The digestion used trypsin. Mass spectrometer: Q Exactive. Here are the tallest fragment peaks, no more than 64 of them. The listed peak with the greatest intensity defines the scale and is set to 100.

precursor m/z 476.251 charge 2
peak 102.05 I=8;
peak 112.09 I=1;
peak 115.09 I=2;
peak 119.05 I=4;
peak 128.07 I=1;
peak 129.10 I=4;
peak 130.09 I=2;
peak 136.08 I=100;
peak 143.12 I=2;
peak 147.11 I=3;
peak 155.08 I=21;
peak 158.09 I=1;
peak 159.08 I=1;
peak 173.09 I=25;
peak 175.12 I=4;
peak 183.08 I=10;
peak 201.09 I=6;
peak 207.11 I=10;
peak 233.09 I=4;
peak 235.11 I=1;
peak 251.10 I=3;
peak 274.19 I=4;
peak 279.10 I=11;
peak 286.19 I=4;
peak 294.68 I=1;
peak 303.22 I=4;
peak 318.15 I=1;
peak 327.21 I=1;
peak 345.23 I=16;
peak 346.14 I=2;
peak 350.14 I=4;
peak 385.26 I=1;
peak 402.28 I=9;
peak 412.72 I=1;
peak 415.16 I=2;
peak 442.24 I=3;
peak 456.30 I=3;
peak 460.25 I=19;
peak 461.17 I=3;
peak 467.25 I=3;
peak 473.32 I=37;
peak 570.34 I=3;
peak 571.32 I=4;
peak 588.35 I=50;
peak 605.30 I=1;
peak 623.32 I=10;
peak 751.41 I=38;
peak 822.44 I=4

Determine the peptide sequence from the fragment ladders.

Precursor m/z 476.251, charge 2+, neutral mass 950.487 Da.

Stepping through the y ions from the C-terminus, beginning from water plus a proton (19.018):
y1 147.11: +128.09 = K
y2 303.22: +156.11 = R
y3 402.28: +99.06 = V
y4 473.32: +71.04 = A
y5 588.35: +115.03 = D
y6 751.41: +163.06 = Y
y7 822.44: +71.03 = A
Difference between MH+ and the last y ion: 129.05 = E

Assigned peptide EAYDAVRK, theoretical mass 950.482 Da.

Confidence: 99%
Labelled peaks: imm Y (136.08); y5 (588.35); y6 (751.41); y4 (473.32); a2 (173.09); internal-YD (279.10); b2-H2O (183.08); internal-AY-CO (207.11); y3 (402.28); b2 (201.09); y2-NH3 (286.19); internal-AYD (350.14); y2 (303.22); y5-NH3 (571.32); y1-H2O (129.10); y7 (822.44); y5-H2O (570.34); internal-DAVR (442.24); precursor-H2O 2+ (467.25); b4-H2O (461.17); internal-YD-CO (251.10); y4-NH3 (456.30); y1 (147.11); b3-H2O (346.14); y1-NH3 (130.09); y3-NH3 (385.26); y5 2+ (294.68); internal-AY (235.11); internal-AVR (327.21); imm R-NH3 (112.09)